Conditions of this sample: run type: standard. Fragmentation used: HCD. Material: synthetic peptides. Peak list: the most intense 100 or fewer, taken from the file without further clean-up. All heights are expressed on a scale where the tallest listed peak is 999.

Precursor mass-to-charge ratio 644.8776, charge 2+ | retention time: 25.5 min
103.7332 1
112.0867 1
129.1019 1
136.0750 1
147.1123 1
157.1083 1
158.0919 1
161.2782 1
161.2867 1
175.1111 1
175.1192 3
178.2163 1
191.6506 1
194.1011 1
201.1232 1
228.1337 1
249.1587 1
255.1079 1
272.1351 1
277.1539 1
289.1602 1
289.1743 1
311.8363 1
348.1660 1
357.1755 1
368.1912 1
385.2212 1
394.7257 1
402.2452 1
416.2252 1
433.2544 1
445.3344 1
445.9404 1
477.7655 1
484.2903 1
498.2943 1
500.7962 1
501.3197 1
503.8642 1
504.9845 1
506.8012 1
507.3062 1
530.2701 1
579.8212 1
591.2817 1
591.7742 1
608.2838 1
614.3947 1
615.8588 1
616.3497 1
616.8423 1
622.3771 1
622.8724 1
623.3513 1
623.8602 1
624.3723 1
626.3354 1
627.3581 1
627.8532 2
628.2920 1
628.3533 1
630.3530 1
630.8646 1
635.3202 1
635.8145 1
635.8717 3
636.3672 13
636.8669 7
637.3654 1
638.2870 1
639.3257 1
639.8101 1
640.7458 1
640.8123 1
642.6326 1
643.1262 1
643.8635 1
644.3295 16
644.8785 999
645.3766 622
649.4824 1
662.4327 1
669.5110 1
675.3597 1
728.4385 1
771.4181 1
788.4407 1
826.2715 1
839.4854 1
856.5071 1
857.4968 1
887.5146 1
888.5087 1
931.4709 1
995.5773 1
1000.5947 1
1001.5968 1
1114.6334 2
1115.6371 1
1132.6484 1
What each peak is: R-NH3 immonium = 112.0867, Y immonium = 136.0750, y1-H2O = 157.1083, y1-NH3 = 158.0919, y1 = 175.1192, int. NI = 228.1337, a2 = 249.1587, y2-NH3 = 272.1351, b2 = 277.1539, y2 = 289.1602, y3-NH3 = 385.2212, b6++ = 394.7257, y3 = 402.2452, b3-NH3 = 416.2252, b3 = 433.2544, y4-NH3 = 484.2903, y8-NH3++ = 498.2943, b8++ = 500.7962, y4 = 501.3197, y8++ = 506.8012, y8++ M+1 = 507.3062, y9-NH3++ = 579.8212, y5 = 614.3947, parent-H2O++ = 635.8717, parent-NH3++ = 636.3672, parent-NH3++ M+1 = 636.8669, parent-NH3++ M+2 = 637.3654, parent++ = 644.8785, parent++ M+1 = 645.3766, b5 = 675.3597, y6 = 728.4385, b6-NH3 = 771.4181, b6 = 788.4407, y7-NH3 = 839.4854, y7 = 856.5071, b7 = 887.5146, y8-NH3 = 995.5773, b8 = 1000.5947, b8 M+1 = 1001.5968, b9 = 1114.6334, b9 M+1 = 1115.6371
Call: LYRQNIVLNR
Match confidence: confident
Modifications: none
Formula: C57H97N19O15
Calculated mass: 1287.7412 Da
Explained intensity: 98%
Neutral mass: 1287.741 Da
Stretches of unproven order: L1-Y2